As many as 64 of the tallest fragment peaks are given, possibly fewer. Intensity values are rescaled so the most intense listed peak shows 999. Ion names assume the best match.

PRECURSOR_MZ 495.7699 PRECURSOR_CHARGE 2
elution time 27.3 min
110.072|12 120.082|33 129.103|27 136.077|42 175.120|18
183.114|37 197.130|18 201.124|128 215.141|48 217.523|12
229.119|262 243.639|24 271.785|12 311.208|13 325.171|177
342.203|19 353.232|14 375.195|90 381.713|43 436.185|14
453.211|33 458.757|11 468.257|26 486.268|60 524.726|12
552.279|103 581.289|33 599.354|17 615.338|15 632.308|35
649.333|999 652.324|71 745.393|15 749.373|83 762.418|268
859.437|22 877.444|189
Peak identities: y3+ +RDY = 453.211, y4+ +V = 552.279, y5+ +P = 649.333, y5++ = 325.171, y6+ +L = 762.418, y6++ = 381.713, y7+ +D = 877.444, b2+ +LD = 229.119, b3+ +L = 342.203, y3-NH3+ = 436.185, y5-NH3+ = 632.308, y6-NH3+ = 745.393, y7-H2O+ = 859.437, a2+ = 201.124, internal PV = 197.130, internal PVR = 353.232, internal PVRD = 468.257, imm Y = 136.077
Match: LDLPVRDY (confidence 0.99)
Modified residues: none; Monoisotopic mass: 989.5182 Da; Precursor error: +7.1 ppm; Matched intensity: 79%; Backbone bonds with an ion: 5 of 7; From protein: Chemotaxis protein CheW (SAMN02745219_00455, A0A1M6BNE9); Residues: 63-70; Precursor neutral mass: 989.525 Da; Cleavage: one end was not made by the enzyme

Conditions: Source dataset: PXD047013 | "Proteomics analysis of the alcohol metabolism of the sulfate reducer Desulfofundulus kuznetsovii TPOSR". Sample species: Desulfofundulus sp. TPOSR. Experimental condition: strain: TPOSR (DSM 110707); genome: GCF_011393055.1; material: cells; treatment: methanol (20 mM) as electron donor; time: mid-exponential phase. enzyme=trypsin. The measurements used Orbitrap Exploris 480 as the mass spectrometer and HCD for fragmentation.